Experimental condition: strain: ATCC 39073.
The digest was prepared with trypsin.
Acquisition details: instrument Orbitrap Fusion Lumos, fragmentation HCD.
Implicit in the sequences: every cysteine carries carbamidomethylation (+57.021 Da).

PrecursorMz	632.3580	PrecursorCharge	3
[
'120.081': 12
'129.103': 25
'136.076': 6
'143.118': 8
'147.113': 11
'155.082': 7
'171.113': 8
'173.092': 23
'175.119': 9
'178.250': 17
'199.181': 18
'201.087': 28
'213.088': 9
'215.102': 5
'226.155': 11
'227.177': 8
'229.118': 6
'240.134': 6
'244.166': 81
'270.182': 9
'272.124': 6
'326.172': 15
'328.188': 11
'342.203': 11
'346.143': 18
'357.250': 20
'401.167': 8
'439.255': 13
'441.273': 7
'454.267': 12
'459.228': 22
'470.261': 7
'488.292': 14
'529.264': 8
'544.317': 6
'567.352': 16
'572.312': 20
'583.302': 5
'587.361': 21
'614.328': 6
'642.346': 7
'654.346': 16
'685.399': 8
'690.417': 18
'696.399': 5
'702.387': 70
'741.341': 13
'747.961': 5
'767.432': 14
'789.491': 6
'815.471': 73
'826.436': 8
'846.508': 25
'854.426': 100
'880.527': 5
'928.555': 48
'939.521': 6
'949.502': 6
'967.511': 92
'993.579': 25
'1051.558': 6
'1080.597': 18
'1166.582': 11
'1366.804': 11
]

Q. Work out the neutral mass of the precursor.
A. Neutral mass: 1894.052 Da; formula: (m/z − 1.00728) × 3.

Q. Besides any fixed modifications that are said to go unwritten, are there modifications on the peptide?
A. No modification to report.

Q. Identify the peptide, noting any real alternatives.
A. AEAEKPDLIILDVMLPK
Reliability: very high, 99%
Close rivals: n/a

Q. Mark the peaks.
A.
ion	m/z
y1-H2O+	129.103
y1+	147.113
a2+	173.092
int(LI-CO)	199.181
b2+	201.087
int(PD)	213.088
int(DV)	215.102
y2-H2O+	226.155
int(LI)	227.177
int(DL)	229.118
y2+	244.166
b3+	272.124
int(PDL)	326.172
int(LDV)	328.188
int(DLI)	342.203
int(DVM)	346.143
y3+	357.250
b4+	401.167
int(PDLI)	439.255
int(ILDV)	441.273
int(KPDL)	454.267
int(LDVM)	459.228
y4+	488.292
b5+	529.264
y5+	587.361
y6+	702.387
b7+	741.341
y7+	815.471
a8+	826.436
b8+	854.426
y8+	928.555
a9+	939.521
b9-H2O+	949.502
b9+	967.511
b10+	1080.597
y12+	1366.804

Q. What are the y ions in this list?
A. y1, y2, y3, y4, y5, y6, y7, y8 and y12.

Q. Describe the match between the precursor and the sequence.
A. The theoretical m/z is 632.3568, which gives an error of +1.9 ppm.

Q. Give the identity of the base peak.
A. m/z 854.426 is assigned as b8+, that is, the first 8 residues (AEAEKPDL), charge 1+.

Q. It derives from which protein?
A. Stage 0 sporulation protein A homolog (Moth_0070, Q2RMD0), residues 44 to 60.